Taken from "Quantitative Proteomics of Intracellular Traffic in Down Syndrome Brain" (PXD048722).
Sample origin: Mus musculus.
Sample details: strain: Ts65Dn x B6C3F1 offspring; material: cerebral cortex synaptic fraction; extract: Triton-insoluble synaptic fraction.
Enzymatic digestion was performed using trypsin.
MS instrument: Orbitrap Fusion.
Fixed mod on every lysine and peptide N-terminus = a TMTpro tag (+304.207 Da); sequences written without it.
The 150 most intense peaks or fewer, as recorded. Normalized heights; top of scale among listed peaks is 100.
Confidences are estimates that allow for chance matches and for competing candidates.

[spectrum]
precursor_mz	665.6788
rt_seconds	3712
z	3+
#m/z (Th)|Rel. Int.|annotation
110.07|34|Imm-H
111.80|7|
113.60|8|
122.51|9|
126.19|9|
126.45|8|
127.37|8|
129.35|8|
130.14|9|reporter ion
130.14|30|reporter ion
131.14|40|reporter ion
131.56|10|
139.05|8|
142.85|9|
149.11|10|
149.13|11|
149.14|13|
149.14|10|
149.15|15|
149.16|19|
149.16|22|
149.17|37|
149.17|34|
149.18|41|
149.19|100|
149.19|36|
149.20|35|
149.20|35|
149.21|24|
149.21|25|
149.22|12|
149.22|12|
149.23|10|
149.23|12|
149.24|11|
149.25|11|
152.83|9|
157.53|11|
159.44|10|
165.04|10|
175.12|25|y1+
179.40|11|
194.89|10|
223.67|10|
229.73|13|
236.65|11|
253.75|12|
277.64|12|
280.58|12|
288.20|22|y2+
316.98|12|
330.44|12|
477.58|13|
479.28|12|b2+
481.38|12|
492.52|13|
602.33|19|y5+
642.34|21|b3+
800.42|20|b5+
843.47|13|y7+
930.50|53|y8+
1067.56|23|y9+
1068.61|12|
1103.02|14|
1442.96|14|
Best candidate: SSYASQHSQLGQELR
Estimated probability: 99%
Modifications: only the fixed ones
Theoretical neutral mass: 1994.0142 Da
Backbone bonds with an ion: 9 of 14
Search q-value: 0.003
Protein: Plakophilin-4 (Pkp4, Q68FH0)
Location: 387-401
Neutral mass: 1994.015 Da